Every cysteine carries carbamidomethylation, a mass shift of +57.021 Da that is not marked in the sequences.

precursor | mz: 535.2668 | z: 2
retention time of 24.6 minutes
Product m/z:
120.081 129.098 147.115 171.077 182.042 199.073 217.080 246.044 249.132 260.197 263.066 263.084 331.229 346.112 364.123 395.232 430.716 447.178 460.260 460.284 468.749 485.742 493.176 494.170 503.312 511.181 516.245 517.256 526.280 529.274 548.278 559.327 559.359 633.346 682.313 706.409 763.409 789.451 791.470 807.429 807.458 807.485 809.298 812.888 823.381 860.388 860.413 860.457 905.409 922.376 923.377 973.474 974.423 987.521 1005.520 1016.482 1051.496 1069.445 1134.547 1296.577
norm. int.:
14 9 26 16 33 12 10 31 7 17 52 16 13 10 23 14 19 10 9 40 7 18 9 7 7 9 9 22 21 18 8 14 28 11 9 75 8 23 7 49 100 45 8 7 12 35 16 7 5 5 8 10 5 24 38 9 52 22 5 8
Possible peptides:
  DM(+15.99)TFVEALK | 0.99
Modifications: oxidation on M2 | Elemental formula: C47H76N10O16S | Intensity explained: 38% | Bonds covered: 7 of 8
Marked peaks: imm(F) (120.081); y1 (147.115); y2 (260.197); b2 (263.066); y3 (331.229); b3-H2O (346.112); b3 (364.123); y7-H2O^2+ (395.232); y4 (460.284); y8-H2O^2+ (468.749); b4-H2O (493.176); b4 (511.181); y6 (706.409); y7-H2O (789.451); y7 (807.458); b8-H2O (905.409)

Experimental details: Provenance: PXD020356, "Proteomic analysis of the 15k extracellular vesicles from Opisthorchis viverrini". Sample organism: Opisthorchis viverrini. Experimental condition: material: extracellular vesicles pelleting at 15,000 g (microvesicles); extract: EV cargo (luminal) proteins. The protease used was trypsin. The mass spectrometer used for acquisition was TripleTOF 6600.